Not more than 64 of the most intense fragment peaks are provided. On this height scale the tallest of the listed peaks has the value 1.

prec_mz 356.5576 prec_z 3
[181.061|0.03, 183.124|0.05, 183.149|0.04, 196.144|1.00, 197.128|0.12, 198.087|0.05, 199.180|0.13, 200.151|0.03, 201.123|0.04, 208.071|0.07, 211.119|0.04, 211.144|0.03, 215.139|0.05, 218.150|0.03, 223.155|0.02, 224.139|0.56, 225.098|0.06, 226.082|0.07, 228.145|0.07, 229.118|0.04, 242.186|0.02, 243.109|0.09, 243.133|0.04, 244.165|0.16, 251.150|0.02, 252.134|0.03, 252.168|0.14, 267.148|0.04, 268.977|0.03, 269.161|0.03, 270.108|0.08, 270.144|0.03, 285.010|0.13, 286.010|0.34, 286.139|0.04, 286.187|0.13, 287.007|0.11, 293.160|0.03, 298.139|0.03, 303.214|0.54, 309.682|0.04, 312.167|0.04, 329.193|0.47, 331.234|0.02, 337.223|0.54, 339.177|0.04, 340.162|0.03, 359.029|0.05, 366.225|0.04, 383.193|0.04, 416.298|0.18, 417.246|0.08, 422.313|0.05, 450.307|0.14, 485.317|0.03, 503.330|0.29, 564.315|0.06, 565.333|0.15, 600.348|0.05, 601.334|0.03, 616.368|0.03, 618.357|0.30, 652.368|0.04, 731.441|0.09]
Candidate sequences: none found
Neutral mass: 1066.651 Da

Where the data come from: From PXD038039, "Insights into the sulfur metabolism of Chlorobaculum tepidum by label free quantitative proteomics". Biological source: Chlorobaculum tepidum TLS. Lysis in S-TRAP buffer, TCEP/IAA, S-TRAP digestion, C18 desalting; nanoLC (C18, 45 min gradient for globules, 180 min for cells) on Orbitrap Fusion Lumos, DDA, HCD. Sample conditions: material: whole cell lysate; time: 40 hours post incubation. The proteins had been digested by trypsin. Fragmentation was done with HCD.